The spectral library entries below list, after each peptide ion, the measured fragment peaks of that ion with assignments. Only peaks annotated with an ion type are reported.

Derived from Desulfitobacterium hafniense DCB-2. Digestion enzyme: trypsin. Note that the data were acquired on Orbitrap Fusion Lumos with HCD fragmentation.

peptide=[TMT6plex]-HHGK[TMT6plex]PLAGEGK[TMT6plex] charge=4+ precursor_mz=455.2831
(102.0556, 30) = imm. E
(110.0720, 340) = imm. H
(159.0775, 46) = internal GE-CO
(167.0938, 14) = internal HG-CO
(169.0619, 19) = internal GE-H2O
(183.1504, 233) = internal PL-CO
(184.1194, 15) = b1(2+)
(187.0726, 33) = internal GE
(188.6428, 17) = y1(2+)
(195.0889, 50) = internal HG
(211.1455, 74) = internal PL
(217.1538, 28) = y2(2+)
(230.1718, 1000) = whole tag
(252.6496, 243) = b2(2+)
(272.6706, 23) = y3-H2O(2+)
(281.1607, 373) = b3(2+)
(282.1833, 27) = internal PLA
(306.8632, 495) = b4(3+)
(339.2144, 126) = b5(3+)
(339.2370, 150) = a1
(367.2323, 657) = b1
(376.2789, 182) = y1
(376.9097, 75) = b6(3+)
(400.5886, 21) = b7(3+)
(415.2903, 161) = y2-H2O
(433.3010, 697) = y2
(459.7913, 681) = b4(2+)
(476.2973, 27) = a2
(504.2923, 71) = b2
(508.3188, 22) = b5(2+)
(544.3344, 57) = y3-H2O
(552.3503, 64) = internal HGK[TMT6plex]
(561.3145, 50) = b3
(562.3448, 144) = y3
(564.8611, 68) = b6(2+)
(568.4069, 17) = internal K[TMT6plex]PL
(600.3795, 45) = b7(2+)
(601.3557, 45) = y4-H2O
(619.3666, 492) = y4
(625.4291, 40) = internal GK[TMT6plex]PL
(628.8902, 36) = b8(2+)
(657.9165, 44) = y9(2+)
(672.3931, 39) = y5-H2O
(690.4044, 408) = y5
(803.4891, 81) = y6
(882.5322, 18) = y7-H2O
(900.5426, 77) = y7
ID confidence: very high

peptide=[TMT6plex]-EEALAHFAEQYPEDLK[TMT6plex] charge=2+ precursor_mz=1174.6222
(110.0721, 156) = imm. H
(136.0767, 25) = imm. Y
(201.0883, 27) = internal EA
(209.1047, 74) = internal AH
(219.1144, 29) = internal FA
(227.1045, 19) = internal PE
(230.1718, 595) = whole tag
(240.0998, 19) = internal EQ-H2O
(257.1414, 76) = internal HF-CO
(258.1104, 30) = internal EQ
(285.1367, 106) = internal HF
(322.1897, 36) = internal LAH
(329.1475, 39) = internal AEQ
(331.2204, 90) = a1
(342.1321, 110) = internal PED
(348.1580, 20) = internal FAE
(356.1745, 95) = internal AHF
(359.2157, 226) = b1
(376.2789, 319) = y1
(393.2276, 19) = internal ALAH
(427.2119, 24) = internal AHFA
(455.2163, 19) = internal PEDL
(460.2644, 137) = a2
(476.2178, 32) = internal FAEQ
(485.2184, 39) = internal HFAE
(488.2595, 583) = b2
(489.3638, 642) = y2
(531.3019, 163) = a3
(549.7975, 31) = b8(2+)
(559.2970, 794) = b3
(604.3912, 173) = y3
(614.3179, 21) = b9(2+)
(614.8196, 29) = b9(2+) isotope
(644.3865, 202) = a4
(669.3398, 37) = b10-H2O(2+)
(672.3817, 809) = b4
(678.3484, 25) = b10(2+)
(715.4240, 104) = y4-H2O
(725.4085, 26) = b5-H2O
(733.4346, 31) = y4
(743.4191, 1000) = b5
(812.4780, 24) = y5-H2O
(830.4879, 681) = y5
(852.4841, 192) = a6
(880.4788, 460) = b6
(993.5522, 157) = y6
(999.5536, 91) = a7
(1027.5485, 201) = b7
(1098.5851, 110) = b8
(1099.5883, 114) = b8 isotope
(1103.5996, 29) = y7-H2O
(1104.5900, 56) = y7-NH3
(1121.6106, 61) = y7
(1166.1115, 24) = precursor-NH3(2+)
(1199.6335, 40) = a9
(1227.6288, 112) = b9
(1228.6315, 131) = b9 isotope
(1232.6443, 22) = y8-H2O
(1233.6396, 22) = y8-NH3
(1250.6531, 63) = y8
(1321.6925, 79) = y9
(1322.6929, 84) = y9 isotope
(1327.6918, 32) = a10
(1355.6860, 93) = b10
(1356.6906, 112) = b10 isotope
(1468.7603, 51) = y10
(1469.7635, 86) = y10 isotope
(1490.7557, 22) = a11
(1518.7515, 26) = b11
ID confidence: very high

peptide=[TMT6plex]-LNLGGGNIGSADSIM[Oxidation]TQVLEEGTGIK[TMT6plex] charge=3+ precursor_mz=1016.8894
(101.0717, 48) = imm. Q
(159.0776, 39) = internal SA
(200.1407, 35) = internal NL-CO
(203.0677, 47) = internal DS
(212.1043, 40) = internal TQ-H2O
(215.1406, 30) = internal LE-CO
(228.1360, 42) = internal NL
(229.0949, 35) = internal GGN
(230.1152, 151) = internal TQ
(230.1718, 477) = whole tag
(231.0814, 135) = internal M[Oxidation]T-H2O
(243.1357, 38) = internal LE
(249.0922, 148) = internal M[Oxidation]T
(256.0945, 31) = internal SAD-H2O
(274.1052, 67) = internal SAD
(311.1740, 31) = internal TQV-H2O
(315.2619, 62) = a1
(329.1844, 76) = internal TQV
(331.1272, 45) = internal GSAD
(343.2570, 122) = b1
(359.1411, 82) = internal M[Oxidation]TQ-H2O
(376.2787, 852) = y1
(377.1517, 117) = internal M[Oxidation]TQ
(457.3008, 248) = b2
(476.2205, 41) = internal M[Oxidation]TQV
(489.3638, 192) = y2
(542.3904, 99) = a3
(546.3859, 481) = y3
(570.3859, 237) = b3
(627.4073, 194) = b4
(647.4345, 201) = y4
(684.4299, 155) = b5
(686.4445, 78) = y5-H2O
(704.4559, 547) = y5
(713.4558, 31) = a6
(741.4516, 164) = b6
(815.4890, 119) = y6-H2O
(827.5002, 132) = a7
(833.4995, 321) = y6
(855.4949, 1000) = b7
(940.5851, 181) = a8
(944.5319, 139) = y7-H2O
(962.5425, 387) = y7
(968.5797, 599) = b8
(1008.5765, 33) = b9-NH3
(1025.6016, 308) = b9
(1057.6165, 52) = y8-H2O
(1075.6276, 439) = y8
(1084.6378, 92) = a10
(1094.6219, 56) = b10-H2O
(1112.6355, 294) = b10
(1155.6791, 53) = a11
(1156.6853, 63) = y9-H2O
(1174.6967, 179) = y9
(1183.6722, 155) = b11
(1281.6742, 61) = b12-NH3
(1285.7273, 29) = y10-NH3
(1298.6984, 355) = b12
(1302.7600, 37) = y10
(1357.7352, 53) = a13
(1367.7209, 194) = b13-H2O
(1385.7322, 291) = b13
(1403.7957, 41) = y11
(1470.8220, 82) = a14
(1480.8031, 74) = b14-H2O
(1498.8167, 94) = b14
ID confidence: very high

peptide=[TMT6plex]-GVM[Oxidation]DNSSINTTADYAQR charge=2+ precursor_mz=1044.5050
(112.0878, 27) = imm. R-NH3
(136.0768, 95) = imm. Y
(158.0934, 48) = y1-NH3
(175.1204, 379) = y1
(198.0889, 47) = internal NT-H2O
(200.1051, 52) = internal AQ
(216.0998, 41) = internal NT
(230.1720, 322) = whole tag
(259.1985, 57) = a1
(286.1534, 103) = y2-NH3
(287.1940, 354) = b1
(303.1797, 55) = y2
(357.1909, 142) = y3-NH3
(358.2685, 827) = a2
(374.2179, 93) = y3
(386.2635, 282) = b2
(469.3031, 77) = b3-CH4SO
(520.2556, 96) = y4-NH3
(537.2825, 1000) = y4
(584.3295, 371) = b4-CH4SO
(652.3124, 78) = y5
(698.3732, 89) = b5-CH4SO
(723.3497, 63) = y6
(769.8413, 42) = y14-NH3(2+)
(785.4072, 77) = b6-CH4SO
(824.3953, 95) = y7
(872.4390, 193) = b7-CH4SO
(925.4492, 45) = y8
(936.4373, 56) = b7
(985.5217, 112) = b8-CH4SO
(1012.5057, 68) = precursor-CH4SO(2+)
(1039.4885, 121) = y9
(1099.5686, 67) = b9-CH4SO
(1100.5751, 72) = b9-CH4SO isotope
(1152.5732, 58) = y10
(1239.5979, 51) = y11
(1301.6628, 44) = b11-CH4SO
(1326.6345, 67) = y12
(1327.6392, 75) = y12 isotope
(1440.6802, 99) = y13
ID confidence: very high